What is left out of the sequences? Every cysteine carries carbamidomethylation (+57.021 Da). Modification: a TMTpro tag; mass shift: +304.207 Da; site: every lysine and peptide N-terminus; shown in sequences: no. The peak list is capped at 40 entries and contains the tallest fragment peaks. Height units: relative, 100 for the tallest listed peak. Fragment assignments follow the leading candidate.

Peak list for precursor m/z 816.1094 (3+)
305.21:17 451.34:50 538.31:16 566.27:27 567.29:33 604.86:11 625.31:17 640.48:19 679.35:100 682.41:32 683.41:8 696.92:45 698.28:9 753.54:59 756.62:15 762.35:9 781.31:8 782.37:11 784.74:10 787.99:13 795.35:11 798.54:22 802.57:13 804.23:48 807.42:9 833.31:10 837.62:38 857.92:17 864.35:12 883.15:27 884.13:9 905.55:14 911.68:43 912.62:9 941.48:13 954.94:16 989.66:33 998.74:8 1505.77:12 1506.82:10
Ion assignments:
y1	451.34
y2	538.31
y3	625.31
y4	682.41
y5	781.31
y6	941.48
b8^2	604.86
b9^2	640.48
b10^2	696.92
b11	1505.77
b11^2	753.54
b12^2	833.31
b13^2	883.15
b14^2	911.68
b15^2	954.94
b16^2	998.74
b16-18^2	989.66
a4	679.35
y4 isotope	683.41
b11 isotope	1506.82
Putative IDs: {"VDTSVSWEALICVGSSK": 0.90}
Formula: C95[13C]14H178N22[15N]4O34S
Precursor mass error: -0.3 ppm
Intensity explained: 61%
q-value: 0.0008
Species: Homo sapiens
Measured neutral mass: 2445.306 Da

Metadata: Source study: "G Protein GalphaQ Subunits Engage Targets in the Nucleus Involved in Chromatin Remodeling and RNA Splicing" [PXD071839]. This one is from Homo sapiens. Sample details: strain: HEK293A; material: cells; extract: streptavidin pulldown of biotinylated proteins; multiplexed conditions: Galphaq(Q209L)-TurboID, Galphaq(wild type)-TurboID, TurboID-CaaX control. The proteins were cleaved with trypsin. For these measurements the instrument was Orbitrap Fusion and fragmentation was done by CID. The fragment scans are low resolution (about ±0.5 m/z).